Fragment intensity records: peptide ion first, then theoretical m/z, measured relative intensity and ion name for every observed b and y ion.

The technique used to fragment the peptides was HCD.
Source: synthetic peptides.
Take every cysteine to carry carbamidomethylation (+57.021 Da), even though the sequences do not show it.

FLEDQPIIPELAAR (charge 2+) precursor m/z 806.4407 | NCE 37
#1 mz = 175.119; rel_int = 16; label = y1+
#2 mz = 246.156; rel_int = 4; label = y2+
#3 mz = 261.160; rel_int = 43; label = b2+
#4 mz = 317.193; rel_int = 6; label = y3+
#5 mz = 390.202; rel_int = 9; label = b3+
#6 mz = 430.277; rel_int = 21; label = y4+
#7 mz = 505.229; rel_int = 8; label = b4+
#8 mz = 559.320; rel_int = 2; label = y5+
#9 mz = 633.288; rel_int = 2; label = b5+
#10 mz = 656.373; rel_int = 79; label = y6+
#11 mz = 769.457; rel_int = 17; label = y7+
#12 mz = 882.541; rel_int = 10; label = y8+
#13 mz = 979.594; rel_int = 100; label = y9+
#14 mz = 1107.652; rel_int = 10; label = y10+
#15 mz = 1222.679; rel_int = 10; label = y11+
#16 mz = 1351.722; rel_int = 6; label = y12+

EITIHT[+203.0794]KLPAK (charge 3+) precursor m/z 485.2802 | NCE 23
#1 mz = 147.113; rel_int = 15; label = y1+
#2 mz = 218.150; rel_int = 2; label = y2+
#3 mz = 243.134; rel_int = 21; label = b2+
#4 mz = 315.203; rel_int = 50; label = y3+
#5 mz = 344.182; rel_int = 8; label = b3+
#6 mz = 428.287; rel_int = 11; label = y4+
#7 mz = 457.266; rel_int = 2; label = b4+
#8 mz = 499.287; rel_int = 16; label = y7++
#9 mz = 555.830; rel_int = 11; label = y8++
#10 mz = 556.382; rel_int = 6; label = y5+
#11 mz = 594.325; rel_int = 6; label = b5+
#12 mz = 606.353; rel_int = 100; label = y9++
#13 mz = 662.895; rel_int = 6; label = y10++

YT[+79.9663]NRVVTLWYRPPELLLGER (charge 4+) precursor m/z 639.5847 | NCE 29
#1 mz = 175.119; rel_int = 3; label = y1+
#2 mz = 237.637; rel_int = 2; label = y4++
#3 mz = 294.179; rel_int = 2; label = y5++
#4 mz = 308.118; rel_int = 2; label = b4++
#5 mz = 357.652; rel_int = 2; label = b5++
#6 mz = 361.183; rel_int = 19; label = y3+
#7 mz = 407.186; rel_int = 3; label = b6++
#8 mz = 457.710; rel_int = 3; label = b7++
#9 mz = 474.267; rel_int = 27; label = y4+
#10 mz = 510.281; rel_int = 1; label = y12+++
#11 mz = 512.295; rel_int = 2; label = y9++
#12 mz = 587.351; rel_int = 9; label = y5+
#13 mz = 590.346; rel_int = 6; label = y10++
#14 mz = 615.229; rel_int = 3; label = b4+
#15 mz = 671.878; rel_int = 48; label = y11++
#16 mz = 700.435; rel_int = 3; label = y6+
#17 mz = 714.297; rel_int = 7; label = b5+
#18 mz = 737.751; rel_int = 5; label = y18+++
#19 mz = 764.917; rel_int = 100; label = y12++
#20 mz = 813.365; rel_int = 4; label = b6+
#21 mz = 821.459; rel_int = 25; label = y13++
#22 mz = 871.983; rel_int = 33; label = y14++
#23 mz = 914.413; rel_int = 5; label = b7+
#24 mz = 921.517; rel_int = 3; label = y15++
#25 mz = 928.448; rel_int = 6; label = b14++
#26 mz = 984.990; rel_int = 7; label = b15++
#27 mz = 1023.583; rel_int = 4; label = y9+
#28 mz = 1027.497; rel_int = 4; label = b8+
#29 mz = 1041.532; rel_int = 2; label = b16++

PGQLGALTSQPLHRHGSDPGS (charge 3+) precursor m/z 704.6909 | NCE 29
#1 mz = 155.081; rel_int = 14; label = b2+
#2 mz = 260.124; rel_int = 41; label = y3+
#3 mz = 283.140; rel_int = 64; label = b3+
#4 mz = 396.224; rel_int = 20; label = b4+
#5 mz = 524.283; rel_int = 9; label = b6+
#6 mz = 580.284; rel_int = 9; label = y11++
#7 mz = 637.367; rel_int = 4; label = b7+
#8 mz = 687.829; rel_int = 4; label = y13++
#9 mz = 738.353; rel_int = 11; label = y14++
#10 mz = 794.895; rel_int = 20; label = y15++
#11 mz = 812.365; rel_int = 4; label = y8+
#12 mz = 830.414; rel_int = 15; label = y16++
#13 mz = 858.924; rel_int = 100; label = y17++
#14 mz = 915.466; rel_int = 45; label = y18++
#15 mz = 926.974; rel_int = 44; label = b18++
#16 mz = 949.423; rel_int = 11; label = y9+
#17 mz = 979.496; rel_int = 10; label = y19++
#18 mz = 1008.006; rel_int = 34; label = y20++
#19 mz = 1159.560; rel_int = 14; label = y11+

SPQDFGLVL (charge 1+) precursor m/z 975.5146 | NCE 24
#1 mz = 313.151; rel_int = 2; label = b3+
#2 mz = 428.178; rel_int = 13; label = b4+
#3 mz = 548.344; rel_int = 3; label = y5+
#4 mz = 575.246; rel_int = 22; label = b5+
#5 mz = 632.267; rel_int = 12; label = b6+
#6 mz = 663.371; rel_int = 2; label = y6+
#7 mz = 745.352; rel_int = 66; label = b7+
#8 mz = 791.430; rel_int = 4; label = y7+
#9 mz = 844.420; rel_int = 100; label = b8+
#10 mz = 888.483; rel_int = 2; label = y8+

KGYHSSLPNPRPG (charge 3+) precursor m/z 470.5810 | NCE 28
#1 mz = 173.092; rel_int = 3; label = y2+
#2 mz = 213.627; rel_int = 3; label = y4++
#3 mz = 243.627; rel_int = 3; label = b4++
#4 mz = 287.143; rel_int = 4; label = b5++
#5 mz = 319.174; rel_int = 100; label = y6++
#6 mz = 330.659; rel_int = 17; label = b6++
#7 mz = 375.716; rel_int = 5; label = y7++
#8 mz = 387.201; rel_int = 34; label = b7++
#9 mz = 426.246; rel_int = 60; label = y4+
#10 mz = 435.727; rel_int = 10; label = b8++
#11 mz = 486.246; rel_int = 6; label = b4+
#12 mz = 492.749; rel_int = 8; label = b9++
#13 mz = 531.278; rel_int = 1; label = y10++
#14 mz = 540.289; rel_int = 21; label = y5+
#15 mz = 573.278; rel_int = 2; label = b5+
#16 mz = 619.325; rel_int = 1; label = b11++
#17 mz = 637.342; rel_int = 100; label = y6+
#18 mz = 641.320; rel_int = 8; label = y12++
#19 mz = 660.310; rel_int = 14; label = b6+
#20 mz = 750.426; rel_int = 3; label = y7+
#21 mz = 773.394; rel_int = 39; label = b7+
#22 mz = 837.458; rel_int = 3; label = y8+
#23 mz = 924.490; rel_int = 2; label = y9+